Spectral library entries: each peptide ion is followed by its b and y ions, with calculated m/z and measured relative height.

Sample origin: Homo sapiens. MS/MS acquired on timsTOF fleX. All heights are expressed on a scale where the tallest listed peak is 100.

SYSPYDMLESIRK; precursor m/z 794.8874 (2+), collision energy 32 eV
251.103	43	b2
303.214	69	y2
338.135	36	b3
416.298	31	y3
503.330	43	y4
632.373	55	y5
713.278	100	b6
745.457	48	y6
844.318	33	b7
876.497	97	y7
957.402	30	b8
991.524	62	y8
1154.587	36	y9
1251.640	48	y10
1338.672	32	y11

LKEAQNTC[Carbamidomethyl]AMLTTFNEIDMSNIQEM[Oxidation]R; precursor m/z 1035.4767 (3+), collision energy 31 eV
451.197	55	y3
626.787	53	y10^2
731.855	61	b13^2
872.387	88	y14^2
893.415	60	y7
979.453	52	y16^2
1139.482	45	y9
1147.523	31	b10
1160.507	39	y19^2
1207.045	100	b21^2
1263.587	53	b22^2

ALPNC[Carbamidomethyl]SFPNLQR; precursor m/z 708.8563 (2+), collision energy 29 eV
556.255	74	b5
627.357	89	y5
774.426	100	y6
790.355	86	b7
861.458	89	y7
1021.488	75	y8
1114.535	21	b10
1135.531	29	y9
1232.584	20	y10

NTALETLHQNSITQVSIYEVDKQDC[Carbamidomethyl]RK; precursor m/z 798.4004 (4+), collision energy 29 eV
400.219	49	b4
417.716	100	y6^2
463.245	39	y3
529.262	37	b5
605.297	83	b11^2
712.362	52	b13^2
727.359	43	y11^2
770.875	54	y12^2
820.409	44	y13^2
825.926	32	b15^2
880.452	70	b8
884.438	53	y14^2
934.962	69	y15^2
1008.511	32	b9
1035.020	23	y17^2
1322.670	16	b12

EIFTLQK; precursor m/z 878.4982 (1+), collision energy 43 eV
275.171	79	y2
388.255	60	y3
489.303	89	y4
491.250	40	b4
636.372	100	y5
732.393	77	b6

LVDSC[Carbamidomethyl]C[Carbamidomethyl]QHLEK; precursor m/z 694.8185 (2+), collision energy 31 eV
276.155	55	y2
328.187	13	b3
389.239	90	y3
526.298	100	y4
575.249	84	b5
654.357	39	y5
814.388	57	y6
974.418	44	y7
1000.398	66	b8
1061.450	82	y8
1113.482	42	b9
1176.477	66	y9
1275.546	33	y10